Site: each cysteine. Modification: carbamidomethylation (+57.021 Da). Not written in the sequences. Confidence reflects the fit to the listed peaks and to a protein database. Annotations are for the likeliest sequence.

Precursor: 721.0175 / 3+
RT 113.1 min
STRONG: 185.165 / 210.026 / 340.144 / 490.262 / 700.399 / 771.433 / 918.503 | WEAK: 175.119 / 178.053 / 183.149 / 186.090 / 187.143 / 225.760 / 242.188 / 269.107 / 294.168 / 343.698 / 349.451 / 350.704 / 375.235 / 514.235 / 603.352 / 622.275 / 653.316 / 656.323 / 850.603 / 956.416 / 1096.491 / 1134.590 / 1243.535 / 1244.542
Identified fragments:
700.399,y6
771.433,y7
918.503,y8
490.262,y4
294.168,b2
375.235,y3
956.416,b8
175.119,y1
1244.542,b11 M+1
514.235,b9++
1243.535,b11
350.704,y6++
1134.590,y10
1096.491,b10-H2O
622.275,b11++
603.352,y5
653.316,b5
Best candidate: HRPFDTSDASEFAPLDLSR
Est. probability: 0.99
PTMs: none; Mass error: +3.3 ppm; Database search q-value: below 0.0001; Protein match: Uncharacterized protein (LtaPh_3549900, A0A640KU21); Residues: 270-288; Protein's organism: Leishmania tarentolae; Precursor neutral mass: 2160.031 Da; Residues whose order the peaks leave open: H1-R2, P3-D5, T6-D8, S10-E11, L17-S18

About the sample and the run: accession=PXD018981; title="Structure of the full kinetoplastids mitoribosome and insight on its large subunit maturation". Organisms in this study: Leishmania tarentolae and Trypanosoma cruzi cruzi. Proteins precipitated in cold ammonium acetate/methanol, digested with trypsin, analysed by nanoLC-MS/MS on a Q Exactive Plus with EASY-nanoLC 1000, label-free. The enzyme used for digestion was trypsin.